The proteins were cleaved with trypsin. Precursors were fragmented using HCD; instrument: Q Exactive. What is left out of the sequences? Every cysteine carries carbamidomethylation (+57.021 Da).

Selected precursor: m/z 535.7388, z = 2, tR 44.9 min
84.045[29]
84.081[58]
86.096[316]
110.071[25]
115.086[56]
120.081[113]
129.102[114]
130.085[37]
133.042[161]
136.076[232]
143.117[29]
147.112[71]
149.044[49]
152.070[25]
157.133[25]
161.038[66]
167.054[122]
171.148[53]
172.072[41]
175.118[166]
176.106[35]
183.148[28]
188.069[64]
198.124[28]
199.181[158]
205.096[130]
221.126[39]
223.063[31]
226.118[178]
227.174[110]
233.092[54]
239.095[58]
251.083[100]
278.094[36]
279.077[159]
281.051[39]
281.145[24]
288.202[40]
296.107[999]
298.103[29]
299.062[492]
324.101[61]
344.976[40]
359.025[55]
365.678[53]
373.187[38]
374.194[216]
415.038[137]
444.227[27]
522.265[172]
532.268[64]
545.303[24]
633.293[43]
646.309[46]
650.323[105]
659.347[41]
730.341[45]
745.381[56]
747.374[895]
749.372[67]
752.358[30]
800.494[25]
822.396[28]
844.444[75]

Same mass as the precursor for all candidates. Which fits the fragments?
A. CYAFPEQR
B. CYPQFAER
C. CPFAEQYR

Answer: B
Matching the b and y ions to the spectrum gives 4 for A, 6 for B and 1 for C.

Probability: 98%
Peak identities: 84.045 (imm E-H2O); 120.081 (imm F); 133.042 (a1); 136.076 (imm Y); 175.118 (y1); 198.124 (int. PQ-CO); 226.118 (int. PQ); 296.107 (a2); 324.101 (b2); 365.678 (y6-NH3^2); 373.187 (int. PQF); 374.194 (y6^2); 522.265 (y4); 633.293 (y5-NH3); 650.323 (y5); 730.341 (y6-NH3); 747.374 (y6)